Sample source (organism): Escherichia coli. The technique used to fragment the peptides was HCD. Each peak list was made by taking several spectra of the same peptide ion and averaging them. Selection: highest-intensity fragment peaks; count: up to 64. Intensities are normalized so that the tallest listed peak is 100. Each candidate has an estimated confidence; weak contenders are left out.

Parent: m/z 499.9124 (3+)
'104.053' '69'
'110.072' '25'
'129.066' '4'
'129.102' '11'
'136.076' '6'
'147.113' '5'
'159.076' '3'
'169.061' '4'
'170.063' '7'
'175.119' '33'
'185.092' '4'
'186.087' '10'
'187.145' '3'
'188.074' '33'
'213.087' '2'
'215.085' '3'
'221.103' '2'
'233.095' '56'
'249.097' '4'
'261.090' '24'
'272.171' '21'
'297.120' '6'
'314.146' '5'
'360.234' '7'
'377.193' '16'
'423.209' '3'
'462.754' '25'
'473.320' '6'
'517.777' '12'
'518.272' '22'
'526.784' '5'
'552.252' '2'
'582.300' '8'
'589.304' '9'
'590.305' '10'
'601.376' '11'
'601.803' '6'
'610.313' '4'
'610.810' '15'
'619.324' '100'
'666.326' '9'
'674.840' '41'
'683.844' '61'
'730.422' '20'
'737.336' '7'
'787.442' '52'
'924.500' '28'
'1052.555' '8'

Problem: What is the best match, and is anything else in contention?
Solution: MEGQQHGEQLKRG
ID confidence: 99%

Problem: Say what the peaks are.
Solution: y11++ at 619.324, M immonium at 104.053, y12++ at 683.844, a2 at 233.095, y7 at 787.442, y12-H2O++ at 674.840, y8 at 924.500, H immonium at 110.072, y8++ at 462.754, b2 at 261.090, y9-NH3++ at 518.272, y6 at 730.422, y11-NH3++ at 610.810, y9-H2O++ at 517.777, y5 at 601.376, int GQ at 186.087, y10-NH3++ at 582.300, y9 at 1052.555, y3 at 360.234, y4 at 473.320, y9++ at 526.784, int GQQ at 314.146, y11-H2O++ at 610.313

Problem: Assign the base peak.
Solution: At m/z 619.324: y11++, corresponding to the last 11 residues (GQQHGEQLKRG), charge 2+.

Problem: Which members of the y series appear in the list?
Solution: y3, y4, y5, y6, y7, y8, y9, y11 and y12.

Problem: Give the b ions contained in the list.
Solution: b2.